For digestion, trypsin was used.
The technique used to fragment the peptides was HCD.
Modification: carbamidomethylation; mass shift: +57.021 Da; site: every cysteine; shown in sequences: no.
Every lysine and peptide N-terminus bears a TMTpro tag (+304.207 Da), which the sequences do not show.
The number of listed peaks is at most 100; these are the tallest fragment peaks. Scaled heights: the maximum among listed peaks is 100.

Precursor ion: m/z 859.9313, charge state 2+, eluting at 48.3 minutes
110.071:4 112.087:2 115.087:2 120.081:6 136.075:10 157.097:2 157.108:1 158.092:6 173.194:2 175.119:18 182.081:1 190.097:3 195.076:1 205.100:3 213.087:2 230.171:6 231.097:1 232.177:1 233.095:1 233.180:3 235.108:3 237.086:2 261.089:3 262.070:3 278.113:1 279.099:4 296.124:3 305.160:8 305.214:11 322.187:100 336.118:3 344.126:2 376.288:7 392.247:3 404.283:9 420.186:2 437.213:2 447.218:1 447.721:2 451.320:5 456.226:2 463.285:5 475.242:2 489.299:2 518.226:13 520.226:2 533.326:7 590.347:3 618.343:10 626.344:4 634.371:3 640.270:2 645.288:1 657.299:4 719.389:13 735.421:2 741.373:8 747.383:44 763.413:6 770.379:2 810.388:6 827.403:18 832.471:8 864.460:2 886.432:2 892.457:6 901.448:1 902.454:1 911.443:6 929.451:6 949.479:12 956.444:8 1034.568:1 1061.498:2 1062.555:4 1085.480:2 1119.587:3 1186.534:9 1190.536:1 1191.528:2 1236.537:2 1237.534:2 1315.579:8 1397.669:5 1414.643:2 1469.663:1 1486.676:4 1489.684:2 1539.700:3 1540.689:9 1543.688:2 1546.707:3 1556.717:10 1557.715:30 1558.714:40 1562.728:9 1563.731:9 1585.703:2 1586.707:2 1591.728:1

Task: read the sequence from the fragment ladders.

Taking the precursor at m/z 859.9313 with its charge of 2+, we get a neutral mass of 1717.848 Da.

y fragments, read from the C-terminus, starting with one water and one proton (19.018):
y1 175.119: +156.101 = R
y2 322.187: +147.068 = F
y3 437.213: +115.026 = D
y5 657.299: +220.086 = a gap that could be G + Y
y6 770.379: +113.080 = L/I
y7 827.403: +57.024 = G
y8 956.444: +129.041 = E
y9 1085.480: +129.036 = E
y10 1186.534: +101.054 = T
y11 1315.579: +129.045 = E
Subtract the last y ion from the whole peptide (MH+): 403.28 = V with the terminal +304.21

Reading from the N-terminal end, the b series starts at a proton (1.007):
b1 404.283: +403.276 = V with the terminal +304.21
b2 533.326: +129.043 = E
b3 634.371: +101.045 = T
b4 763.413: +129.042 = E
b5 892.457: +129.044 = E
b6 949.479: +57.022 = G
b7 1062.555: +113.076 = L/I
b8 1119.587: +57.032 = G
b10 1397.669: +278.082 = a gap that could be D + Y, or M + M(+15.99)
Between the last b ion and the whole peptide (MH+ - H2O): 303.18 = a gap that could be F + R

Across the two ladders, b 1119.587 to the complement of y 437.213: 163.06 = Y

Matched peptide: VETEEGIGYDFR. Calculated mass: 1717.848 Da. Note that the steps do not separate L from I.

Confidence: firm, 99%
What each peak is: 112.087 imm. R-NH3, 120.081 imm. F, 136.075 imm. Y, 157.108 y1-H2O+, 158.092 y1-NH3+, 175.119 y1+, 213.087 int(ET-H2O), 231.097 int(ET), 279.099 int(YD), 305.160 y2-NH3+, 305.214 whole tag, 322.187 y2+, 336.118 int(GYD), 376.288 a1+, 404.283 b1+, 420.186 y3-NH3+, 437.213 y3+, 533.326 b2+, 634.371 b3+, 640.270 y5-NH3+, 657.299 y5+, 735.421 a4+, 763.413 b4+, 770.379 y6+, 827.403 y7+, 864.460 a5+, 892.457 b5+, 949.479 b6+, 956.444 y8+, 1034.568 a7+, 1062.555 b7+, 1085.480 y9+, 1119.587 b8+, 1186.534 y10+, 1315.579 y11+, 1397.669 b10+